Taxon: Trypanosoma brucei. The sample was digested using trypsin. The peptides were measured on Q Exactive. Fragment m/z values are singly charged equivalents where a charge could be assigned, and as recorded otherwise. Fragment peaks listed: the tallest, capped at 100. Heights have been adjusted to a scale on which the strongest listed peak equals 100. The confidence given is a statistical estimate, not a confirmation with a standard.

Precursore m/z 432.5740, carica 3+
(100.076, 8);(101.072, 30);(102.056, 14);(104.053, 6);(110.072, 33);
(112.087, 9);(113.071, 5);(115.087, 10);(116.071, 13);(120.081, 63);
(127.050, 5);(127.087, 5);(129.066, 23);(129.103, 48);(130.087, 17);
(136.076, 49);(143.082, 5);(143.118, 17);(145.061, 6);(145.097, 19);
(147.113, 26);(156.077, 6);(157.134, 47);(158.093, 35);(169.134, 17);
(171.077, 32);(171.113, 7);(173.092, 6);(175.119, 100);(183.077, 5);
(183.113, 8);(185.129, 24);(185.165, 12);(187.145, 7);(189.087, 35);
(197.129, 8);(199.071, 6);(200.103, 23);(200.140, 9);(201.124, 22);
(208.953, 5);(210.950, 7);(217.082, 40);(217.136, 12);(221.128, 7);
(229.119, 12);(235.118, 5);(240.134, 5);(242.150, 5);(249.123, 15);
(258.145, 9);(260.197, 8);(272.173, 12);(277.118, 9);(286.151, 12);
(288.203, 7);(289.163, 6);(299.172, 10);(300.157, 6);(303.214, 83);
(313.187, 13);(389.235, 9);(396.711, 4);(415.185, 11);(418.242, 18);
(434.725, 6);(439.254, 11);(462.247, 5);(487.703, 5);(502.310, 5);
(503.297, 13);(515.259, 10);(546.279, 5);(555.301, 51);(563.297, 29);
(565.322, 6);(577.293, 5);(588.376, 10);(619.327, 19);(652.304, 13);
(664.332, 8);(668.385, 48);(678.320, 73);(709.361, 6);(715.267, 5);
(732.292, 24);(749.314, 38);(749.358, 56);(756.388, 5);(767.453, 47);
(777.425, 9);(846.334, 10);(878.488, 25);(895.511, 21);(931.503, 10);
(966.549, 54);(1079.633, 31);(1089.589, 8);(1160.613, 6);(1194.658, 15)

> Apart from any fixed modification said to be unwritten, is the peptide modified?
Modifications to report: none.

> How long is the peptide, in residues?
11 residues long.

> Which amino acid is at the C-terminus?
R = arginine.

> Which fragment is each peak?
- Q immonium, 101.072
- H immonium, 110.072
- R-NH3 immonium, 112.087
- y1-NH3, 158.093
- y1, 175.119
- a2, 189.087
- b2-H2O, 199.071
- b2, 217.082
- int. AQV, 299.172
- int. DLA, 300.157
- y2, 303.214
- int. LAQ, 313.187
- y3, 418.242
- y7-H2O^2, 439.254
- y4, 555.301
- y5, 668.385
- y6, 767.453
- y7, 895.511
- y8, 966.549
- y9, 1079.633
- y10, 1194.658

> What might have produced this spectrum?
TDLAQVIHDKR
Confidence: near certain
Alternatives: n/a